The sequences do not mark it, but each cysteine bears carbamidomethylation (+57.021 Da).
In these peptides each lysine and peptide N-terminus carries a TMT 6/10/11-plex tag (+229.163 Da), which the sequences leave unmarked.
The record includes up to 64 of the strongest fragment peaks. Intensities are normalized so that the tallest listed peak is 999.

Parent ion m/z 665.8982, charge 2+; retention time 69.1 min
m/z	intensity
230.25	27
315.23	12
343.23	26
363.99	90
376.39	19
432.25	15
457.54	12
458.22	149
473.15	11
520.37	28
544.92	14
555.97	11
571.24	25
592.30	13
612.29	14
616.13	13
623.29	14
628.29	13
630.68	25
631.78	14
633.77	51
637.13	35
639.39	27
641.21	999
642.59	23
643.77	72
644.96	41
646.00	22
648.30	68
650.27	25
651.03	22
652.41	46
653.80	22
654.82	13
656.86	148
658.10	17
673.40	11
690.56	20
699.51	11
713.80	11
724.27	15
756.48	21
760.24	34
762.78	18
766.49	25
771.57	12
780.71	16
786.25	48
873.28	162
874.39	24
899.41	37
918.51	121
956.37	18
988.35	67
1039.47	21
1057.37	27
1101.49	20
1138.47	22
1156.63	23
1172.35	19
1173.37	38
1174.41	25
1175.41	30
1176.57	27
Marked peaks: {"641.21": "b(4)-NH3", "873.28": "y(8)", "458.22": "b(2)", "656.86": "p-H2O++", "988.35": "y(9)", "786.25": "b(5)", "899.41": "b(6)", "760.24": "y(7)", "1057.37": "b(8)", "343.23": "b(1)", "571.24": "b(3)", "874.39": "y(8) 13C", "1156.63": "b(9)", "1138.47": "b(9)-H2O", "1039.47": "b(8)-H2O"}
Peptide matches:
1. LDLSQLGTVR - secure, 99%
Mods: only the fixed ones
Precursor error: -0.0 ppm
Matched intensity: 58%
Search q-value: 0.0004
From protein: MKIAA0297 protein (Tecpr2, Q6ZQE1)
Position in protein: 1229-1238
Taxon: Mus musculus

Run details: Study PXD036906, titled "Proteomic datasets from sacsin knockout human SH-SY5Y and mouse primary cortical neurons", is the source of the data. The sample analysed here came from Mus musculus. Proteolytic enzyme: trypsin. Fragmentation mode: CID. Fragment m/z values are accurate only to about 0.5.